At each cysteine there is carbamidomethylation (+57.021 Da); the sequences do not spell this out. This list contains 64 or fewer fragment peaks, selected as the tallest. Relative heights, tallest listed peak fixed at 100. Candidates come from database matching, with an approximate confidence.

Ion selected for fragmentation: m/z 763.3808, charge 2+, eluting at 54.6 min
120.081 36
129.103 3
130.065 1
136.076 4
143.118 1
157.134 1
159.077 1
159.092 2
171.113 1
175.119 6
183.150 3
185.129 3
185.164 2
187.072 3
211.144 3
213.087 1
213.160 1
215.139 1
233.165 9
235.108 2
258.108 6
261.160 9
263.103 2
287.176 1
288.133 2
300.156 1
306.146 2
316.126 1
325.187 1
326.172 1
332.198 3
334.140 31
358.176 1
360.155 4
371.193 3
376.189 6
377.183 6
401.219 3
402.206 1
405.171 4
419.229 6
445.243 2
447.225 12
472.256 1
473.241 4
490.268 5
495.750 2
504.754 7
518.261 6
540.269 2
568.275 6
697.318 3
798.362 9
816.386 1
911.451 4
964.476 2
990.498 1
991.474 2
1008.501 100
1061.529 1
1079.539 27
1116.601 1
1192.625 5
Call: ADFLAPLTEYTER
Confidence: confident, 99%
Competing matches: none found
Calculated mass: 1524.7460 Da | Share of listed intensity explained: 85% | Cleavages seen: 9 of 12
Labelled peaks: {"175.12": "y1", "568.28": "y4", "697.32": "y5", "798.36": "y6", "911.45": "y7", "1008.50": "y8", "504.75": "y8 2+", "1079.54": "y9", "540.27": "y9 2+", "1192.63": "y10", "187.07": "b2", "334.14": "b3", "447.23": "b4", "518.26": "b5", "990.50": "y8-H2O", "991.47": "y8-NH3", "495.75": "y8-H2O 2+", "1061.53": "y9-H2O", "316.13": "b3-H2O", "159.08": "a2", "306.15": "a3", "419.23": "a4", "490.27": "a5", "157.13": "LA-CO internal", "183.15": "PL-CO internal", "185.13": "LA internal", "211.14": "PL internal", "215.14": "LT internal", "233.17": "FL-CO internal", "235.11": "DF-CO internal", "261.16": "FL internal", "263.10": "DF internal", "332.20": "FLA internal", "376.19": "DFL internal", "120.08": "imm F", "136.08": "imm Y"}

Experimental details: The proteins were cleaved with trypsin.